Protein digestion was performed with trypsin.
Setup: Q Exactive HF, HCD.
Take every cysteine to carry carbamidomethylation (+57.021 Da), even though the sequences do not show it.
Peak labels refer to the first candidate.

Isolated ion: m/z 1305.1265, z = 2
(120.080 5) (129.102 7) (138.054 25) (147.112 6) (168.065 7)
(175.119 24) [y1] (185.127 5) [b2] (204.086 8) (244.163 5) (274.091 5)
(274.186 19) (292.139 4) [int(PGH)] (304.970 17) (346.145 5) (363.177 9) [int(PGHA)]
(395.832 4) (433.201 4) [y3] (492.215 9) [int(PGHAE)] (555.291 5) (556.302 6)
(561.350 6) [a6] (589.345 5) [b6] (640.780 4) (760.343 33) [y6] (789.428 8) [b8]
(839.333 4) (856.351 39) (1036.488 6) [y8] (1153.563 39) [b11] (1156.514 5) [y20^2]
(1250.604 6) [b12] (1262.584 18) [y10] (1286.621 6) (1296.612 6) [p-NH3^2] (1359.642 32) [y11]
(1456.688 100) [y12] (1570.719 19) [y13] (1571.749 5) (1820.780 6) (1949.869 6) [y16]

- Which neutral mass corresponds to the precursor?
  Multiplying (m/z − 1.00728) by 2 gives a neutral mass of 2608.238 Da.

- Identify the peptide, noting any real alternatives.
  LALPGHAESYNPPPEYLPTEEER
Match confidence: very high
Close rivals: nothing close

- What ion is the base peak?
  The ion y12 accounts for m/z 1456.688: the last 12 residues (PPPEYLPTEEER), charge 1+.

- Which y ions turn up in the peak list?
  y1, y3, y6, y8, y10, y11, y12, y13, y16 and y20.